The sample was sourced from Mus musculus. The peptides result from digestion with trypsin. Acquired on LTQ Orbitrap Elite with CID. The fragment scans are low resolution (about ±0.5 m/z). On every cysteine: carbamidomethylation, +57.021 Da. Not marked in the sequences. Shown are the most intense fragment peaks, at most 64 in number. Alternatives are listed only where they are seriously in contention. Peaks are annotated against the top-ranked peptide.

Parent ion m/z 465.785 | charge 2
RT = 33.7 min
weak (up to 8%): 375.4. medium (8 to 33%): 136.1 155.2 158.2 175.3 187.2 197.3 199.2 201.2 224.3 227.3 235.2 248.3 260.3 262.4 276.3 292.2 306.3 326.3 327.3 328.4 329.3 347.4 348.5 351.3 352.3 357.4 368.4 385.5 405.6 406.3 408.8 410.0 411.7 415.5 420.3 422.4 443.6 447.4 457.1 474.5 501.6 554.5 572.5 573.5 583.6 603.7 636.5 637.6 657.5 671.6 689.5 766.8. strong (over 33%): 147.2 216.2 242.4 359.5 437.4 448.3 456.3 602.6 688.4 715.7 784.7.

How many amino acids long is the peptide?
The peptide is 8 residues long.

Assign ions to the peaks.
147.2 y1 +K, 260.3 y2 +I, 359.5 y3 +V, 474.5 y4 +D, 602.6 y5 +K, 715.7 y6 +L, 415.5 y7++ +N, 216.2 b2 +TN, 329.3 b3 +L, 572.5 b5 +KD, 671.6 b6 +V, 784.7 b7 +I, 242.4 y2-H2O, 199.2 b2-NH3, 554.5 b5-H2O, 603.7 y5 isotope

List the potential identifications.
TNLKDVIK - near certain

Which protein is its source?
Leiomodin-3 (Lmod3, E9QA62), residues 520 to 527.